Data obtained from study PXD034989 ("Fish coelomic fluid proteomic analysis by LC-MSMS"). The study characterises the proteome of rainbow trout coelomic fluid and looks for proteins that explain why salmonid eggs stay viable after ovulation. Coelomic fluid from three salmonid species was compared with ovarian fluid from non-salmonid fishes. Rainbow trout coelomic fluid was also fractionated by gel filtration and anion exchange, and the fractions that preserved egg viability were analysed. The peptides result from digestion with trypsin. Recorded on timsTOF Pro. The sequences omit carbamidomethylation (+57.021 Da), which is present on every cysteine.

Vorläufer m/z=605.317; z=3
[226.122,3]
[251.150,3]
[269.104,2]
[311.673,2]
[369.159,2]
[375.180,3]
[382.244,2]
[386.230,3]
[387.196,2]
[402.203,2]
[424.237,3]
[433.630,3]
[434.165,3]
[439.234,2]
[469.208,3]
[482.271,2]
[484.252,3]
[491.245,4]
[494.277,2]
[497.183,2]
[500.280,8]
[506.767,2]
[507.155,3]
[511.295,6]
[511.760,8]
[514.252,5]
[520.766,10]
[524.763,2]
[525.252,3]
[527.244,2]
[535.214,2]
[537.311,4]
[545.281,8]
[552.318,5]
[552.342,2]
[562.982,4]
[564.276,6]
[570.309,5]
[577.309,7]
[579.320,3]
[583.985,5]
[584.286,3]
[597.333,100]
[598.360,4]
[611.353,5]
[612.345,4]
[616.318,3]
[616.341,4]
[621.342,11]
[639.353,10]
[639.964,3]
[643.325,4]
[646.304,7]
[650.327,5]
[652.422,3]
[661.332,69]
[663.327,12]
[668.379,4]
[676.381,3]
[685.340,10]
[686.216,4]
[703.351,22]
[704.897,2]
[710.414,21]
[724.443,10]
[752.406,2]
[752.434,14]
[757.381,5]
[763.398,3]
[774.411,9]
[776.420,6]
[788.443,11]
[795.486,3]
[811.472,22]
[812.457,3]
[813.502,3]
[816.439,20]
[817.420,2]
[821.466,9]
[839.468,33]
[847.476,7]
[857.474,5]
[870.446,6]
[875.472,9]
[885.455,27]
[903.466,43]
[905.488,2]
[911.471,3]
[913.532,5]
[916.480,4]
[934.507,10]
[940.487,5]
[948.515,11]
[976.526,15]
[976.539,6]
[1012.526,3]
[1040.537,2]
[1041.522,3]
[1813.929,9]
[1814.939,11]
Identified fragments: 564.276 = y4+ | 661.332 = y5+ | 774.411 = y6+ | 911.471 = y7+ | 375.180 = b3+ | 545.281 = b5+ | 616.318 = b6+ | 703.351 = b7+ | 816.439 = b8+ | 903.466 = b9+ | 1040.537 = b10+ | 520.766 = b10++ | 577.309 = b11++ | 387.196 = y3-CH4SO+ | 434.165 = y3-NH3+ | 500.280 = y4-CH4SO+ | 597.333 = y5-CH4SO+ | 643.325 = y5-H2O+ | 710.414 = y6-CH4SO+ | 757.381 = y6-NH3+ | 847.476 = y7-CH4SO+ | 934.507 = y8-CH4SO+ | 491.245 = y8-NH3++ | 552.318 = b6-CH4SO+ | 639.353 = b7-CH4SO+ | 685.340 = b7-H2O+ | 752.434 = b8-CH4SO+ | 839.468 = b9-CH4SO+ | 885.455 = b9-H2O+ | 976.526 = b10-CH4SO+ | 511.760 = b10-H2O++ | 788.443 = a8+ | 875.472 = a9+ | 1012.526 = a10+ | 583.985 = parent-CH4SO+++ | 1813.929 = parent+ | 1814.939 = parent+ isotope
Proposed peptide: RAM[+15.9949]VAASLSHLPLM[+15.9949]ER, 0.99
Formula: C76H132N24O23S2; Backbone bonds with an ion: 9 of 15